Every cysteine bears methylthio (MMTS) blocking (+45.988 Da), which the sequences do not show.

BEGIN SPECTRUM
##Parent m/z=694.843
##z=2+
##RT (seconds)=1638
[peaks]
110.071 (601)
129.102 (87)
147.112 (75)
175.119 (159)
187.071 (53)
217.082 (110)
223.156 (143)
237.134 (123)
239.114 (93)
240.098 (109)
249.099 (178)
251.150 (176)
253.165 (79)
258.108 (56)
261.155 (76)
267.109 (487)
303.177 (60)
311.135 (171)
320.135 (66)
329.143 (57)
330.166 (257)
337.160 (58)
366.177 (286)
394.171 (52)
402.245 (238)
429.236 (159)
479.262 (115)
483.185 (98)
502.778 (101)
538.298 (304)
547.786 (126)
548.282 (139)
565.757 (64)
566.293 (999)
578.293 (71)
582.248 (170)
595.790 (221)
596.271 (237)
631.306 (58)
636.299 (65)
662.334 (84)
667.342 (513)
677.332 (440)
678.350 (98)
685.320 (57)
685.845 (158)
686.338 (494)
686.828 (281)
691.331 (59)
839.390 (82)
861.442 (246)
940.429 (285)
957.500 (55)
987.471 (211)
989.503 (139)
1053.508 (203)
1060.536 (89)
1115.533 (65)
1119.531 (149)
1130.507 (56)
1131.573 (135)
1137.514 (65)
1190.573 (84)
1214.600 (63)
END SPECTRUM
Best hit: EQAAQGDTTALQR
Probability: 99%
Alternative assignments: none
Mods: none
Chemical formula: C55H93N19O23
Cleavages seen: 6 of 12
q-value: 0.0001
From protein: Utrophin (Utrn, G3V7L1)
Protein positions: 1042-1054
Organism: Rattus norvegicus
Observed mass: 1387.671 Da
Order not shown by the fragments: E1-Q2, G6-L11
Ions assigned: 175.12: y(1); 303.18: y(2); 861.44: y(8); 989.50: y(9); 1060.54: y(10); 1131.57: y(11); 566.29: y(11) 2+; 258.11: b(2); 329.14: b(3); 240.10: b(2)-H2O; 311.14: b(3)-H2O
Likely co-fragmented peptide: LRGELESSDQVR, charge 2, m/z 694.86; its peaks: 402.25: y(3); 691.33: y(6); 987.47: b(9); 1115.53: b(10); 1119.53: y(10); 1214.60: b(11)

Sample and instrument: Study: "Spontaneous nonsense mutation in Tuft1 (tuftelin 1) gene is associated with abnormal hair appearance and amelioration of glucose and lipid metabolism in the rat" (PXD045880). The sample was obtained from Rattus norvegicus. Digestion was done with trypsin. The mass spectrometer used was Orbitrap Exploris 480, with HCD as the fragmentation method.